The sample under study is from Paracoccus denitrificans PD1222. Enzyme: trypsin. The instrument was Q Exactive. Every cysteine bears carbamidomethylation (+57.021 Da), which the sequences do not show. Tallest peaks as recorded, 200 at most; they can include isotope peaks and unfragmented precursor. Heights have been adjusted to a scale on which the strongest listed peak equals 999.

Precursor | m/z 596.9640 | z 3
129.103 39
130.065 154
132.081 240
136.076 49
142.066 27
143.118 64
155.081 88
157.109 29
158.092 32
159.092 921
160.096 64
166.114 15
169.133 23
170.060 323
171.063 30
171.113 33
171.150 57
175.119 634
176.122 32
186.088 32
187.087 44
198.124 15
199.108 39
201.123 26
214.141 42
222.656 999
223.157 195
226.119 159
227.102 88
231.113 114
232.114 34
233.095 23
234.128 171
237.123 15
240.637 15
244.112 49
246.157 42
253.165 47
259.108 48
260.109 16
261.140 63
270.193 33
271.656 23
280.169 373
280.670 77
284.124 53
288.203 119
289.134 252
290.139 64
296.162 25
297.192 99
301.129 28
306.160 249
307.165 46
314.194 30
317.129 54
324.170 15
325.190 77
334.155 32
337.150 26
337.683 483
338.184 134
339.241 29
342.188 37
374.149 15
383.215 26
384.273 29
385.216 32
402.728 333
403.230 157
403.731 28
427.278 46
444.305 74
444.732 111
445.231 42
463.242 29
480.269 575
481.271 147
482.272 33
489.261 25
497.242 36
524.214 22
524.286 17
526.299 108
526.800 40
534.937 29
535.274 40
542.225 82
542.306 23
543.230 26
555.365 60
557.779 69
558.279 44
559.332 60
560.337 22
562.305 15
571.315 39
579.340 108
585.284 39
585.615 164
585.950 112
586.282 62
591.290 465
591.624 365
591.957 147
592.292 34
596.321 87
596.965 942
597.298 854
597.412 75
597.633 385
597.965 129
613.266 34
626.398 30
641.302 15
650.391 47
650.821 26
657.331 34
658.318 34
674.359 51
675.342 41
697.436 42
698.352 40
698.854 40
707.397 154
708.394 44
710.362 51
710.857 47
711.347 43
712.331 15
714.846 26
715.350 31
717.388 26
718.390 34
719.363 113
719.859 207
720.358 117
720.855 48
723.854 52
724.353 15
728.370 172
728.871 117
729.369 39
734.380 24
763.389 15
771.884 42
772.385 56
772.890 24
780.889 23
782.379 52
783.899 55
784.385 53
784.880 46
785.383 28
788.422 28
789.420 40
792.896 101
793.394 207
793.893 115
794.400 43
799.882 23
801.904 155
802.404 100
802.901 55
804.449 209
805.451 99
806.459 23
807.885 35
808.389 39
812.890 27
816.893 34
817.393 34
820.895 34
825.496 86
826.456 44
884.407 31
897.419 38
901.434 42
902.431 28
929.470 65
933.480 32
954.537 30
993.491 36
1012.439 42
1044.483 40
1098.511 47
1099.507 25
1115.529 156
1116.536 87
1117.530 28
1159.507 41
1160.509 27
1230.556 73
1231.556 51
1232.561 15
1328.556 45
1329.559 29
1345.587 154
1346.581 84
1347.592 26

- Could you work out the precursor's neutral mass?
  With 1.00728 as the proton mass, (m/z − 1.00728) × 3 = 1787.870 Da.

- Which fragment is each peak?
  157.11 -> y1-18; 158.09 -> y1-17; 159.09 -> imm. W; 160.10 -> imm. W isotope; 166.11 -> y2(2+); 175.12 -> y1; 176.12 -> y1 isotope; 186.09 -> int. GQ; 199.11 -> int. PE-28; 214.14 -> y3-17(2+); 222.66 -> y3(2+); 223.16 -> y3(2+) isotope; 227.10 -> int. PE; 270.19 -> int. LR; 271.66 -> y4-17(2+); 280.17 -> y4(2+); 280.67 -> y4(2+) isotope; 306.16 -> a2; 307.17 -> a2 isotope; 314.19 -> y2-17; 334.16 -> b2; 337.68 -> y5(2+); 338.18 -> y5(2+) isotope; 342.19 -> int. GQR; 427.28 -> y3-17; 444.31 -> y3; 444.73 -> y7(2+); 445.23 -> y7(2+) isotope; 482.27 -> int. RPEV; 489.26 -> int. FGQR; 534.94 -> y13(3+); 535.27 -> y13(3+) isotope; 542.31 -> y4-17; 557.78 -> y9(2+); 558.28 -> y9(2+) isotope; 559.33 -> y4; 560.34 -> y4 isotope; 591.29 -> precursor-17(3+); 591.62 -> precursor-17(3+) isotope; 591.96 -> precursor-17(3+) 2nd isotope; 592.29 -> precursor-17(3+) 3rd isotope; 596.97 -> precursor(3+); 597.30 -> precursor(3+) isotope; 597.63 -> precursor(3+) 2nd isotope; 597.97 -> precursor(3+) 3rd isotope; 657.33 -> b5-18; 674.36 -> y5; 675.34 -> b5; 719.36 -> y12-18(2+); 719.86 -> y12-17(2+); 720.36 -> y12-17(2+) isotope; 720.86 -> y12-17(2+) 2nd isotope; 728.37 -> y12(2+); 728.87 -> y12(2+) isotope; 729.37 -> y12(2+) 2nd isotope; 772.39 -> b6; 792.90 -> y13-18(2+); 793.39 -> y13-17(2+); 793.89 -> y13-17(2+) isotope; 794.40 -> y13-17(2+) 2nd isotope; 801.90 -> y13(2+); 802.40 -> y13(2+) isotope; 802.90 -> y13(2+) 2nd isotope; 807.89 -> b13(2+); 808.39 -> b13(2+) isotope; 884.41 -> b7-17; 901.43 -> b7; 902.43 -> b7 isotope; 1098.51 -> b9-17; 1099.51 -> b9-17 isotope; 1115.53 -> b9; 1116.54 -> b9 isotope; 1117.53 -> b9 2nd isotope; 1230.56 -> b10; 1231.56 -> b10 isotope; 1232.56 -> b10 2nd isotope; 1328.56 -> b11-17; 1329.56 -> b11-17 isotope; 1345.59 -> b11; 1346.58 -> b11 isotope; 1347.59 -> b11 2nd isotope

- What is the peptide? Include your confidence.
  WFGQRPEVDDDLRR (high)